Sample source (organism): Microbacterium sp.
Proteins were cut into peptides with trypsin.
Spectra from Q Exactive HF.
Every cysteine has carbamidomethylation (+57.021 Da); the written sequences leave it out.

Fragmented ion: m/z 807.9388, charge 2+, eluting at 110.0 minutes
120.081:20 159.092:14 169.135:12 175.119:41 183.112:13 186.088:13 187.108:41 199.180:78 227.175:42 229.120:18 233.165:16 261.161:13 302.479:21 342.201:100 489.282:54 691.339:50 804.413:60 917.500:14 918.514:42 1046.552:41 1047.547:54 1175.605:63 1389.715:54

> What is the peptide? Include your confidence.
1) LLDVQELLSDSGLGR (confidence 99%)

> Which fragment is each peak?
{"b3": 342.201, "a2": 199.180, "y8": 804.413, "y5": 489.282, "y10 iso1": 1047.547, "y7": 691.339, "b2": 227.175, "y10": 1046.552, "y1": 175.119, "internal-LD": 229.120, "y9": 917.500}

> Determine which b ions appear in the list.
b2 and b3.

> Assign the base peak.
Assignment for m/z 342.201: b3, i.e. the first 3 residues (LLD), charge 1+.